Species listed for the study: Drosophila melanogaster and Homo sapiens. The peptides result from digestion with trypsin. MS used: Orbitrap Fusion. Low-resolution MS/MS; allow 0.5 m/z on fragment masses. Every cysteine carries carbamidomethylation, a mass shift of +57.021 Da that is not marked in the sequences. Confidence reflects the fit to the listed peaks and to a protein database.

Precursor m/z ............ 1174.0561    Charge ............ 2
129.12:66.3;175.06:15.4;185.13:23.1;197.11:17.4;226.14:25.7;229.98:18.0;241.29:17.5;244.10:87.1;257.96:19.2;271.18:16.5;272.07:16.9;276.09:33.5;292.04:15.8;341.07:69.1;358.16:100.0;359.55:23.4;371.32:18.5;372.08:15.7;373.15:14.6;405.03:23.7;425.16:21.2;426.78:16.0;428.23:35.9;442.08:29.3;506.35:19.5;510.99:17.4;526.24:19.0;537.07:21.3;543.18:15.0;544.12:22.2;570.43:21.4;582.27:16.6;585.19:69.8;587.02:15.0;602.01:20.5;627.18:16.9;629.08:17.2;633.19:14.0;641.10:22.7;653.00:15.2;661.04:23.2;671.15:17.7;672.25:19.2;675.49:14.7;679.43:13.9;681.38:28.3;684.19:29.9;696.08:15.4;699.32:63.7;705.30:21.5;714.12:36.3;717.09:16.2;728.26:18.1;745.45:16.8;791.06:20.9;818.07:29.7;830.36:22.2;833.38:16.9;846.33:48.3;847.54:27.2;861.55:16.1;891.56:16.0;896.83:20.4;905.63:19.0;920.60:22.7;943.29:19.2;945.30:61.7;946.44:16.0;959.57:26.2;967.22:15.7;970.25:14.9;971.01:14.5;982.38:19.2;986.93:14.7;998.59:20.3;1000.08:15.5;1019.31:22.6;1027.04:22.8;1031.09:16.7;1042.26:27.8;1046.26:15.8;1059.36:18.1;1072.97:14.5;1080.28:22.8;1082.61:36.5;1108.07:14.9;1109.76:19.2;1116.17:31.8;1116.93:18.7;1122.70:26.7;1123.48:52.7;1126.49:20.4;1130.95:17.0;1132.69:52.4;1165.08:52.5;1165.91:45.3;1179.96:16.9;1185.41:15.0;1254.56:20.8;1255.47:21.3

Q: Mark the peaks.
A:
y2 +PK: 244.10
y3 +N: 358.16
y5 +NI: 585.19
y6 +E: 714.12
y8 +ND: 943.29
b4: 442.08
b5 +T: 543.18
b7 +GV: 699.32
b8 +F: 846.33
b9 +V: 945.30
b10 +N: 1059.36
y1-H2O: 129.12
b4-NH3: 425.16
b5-NH3: 526.24
b6-H2O: 582.27
b7-H2O: 681.38
p-H2O 2+: 1165.08
b9 isotope: 946.44

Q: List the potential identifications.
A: {"KIEATGVFVNDDDNDENINPK": "near certain"}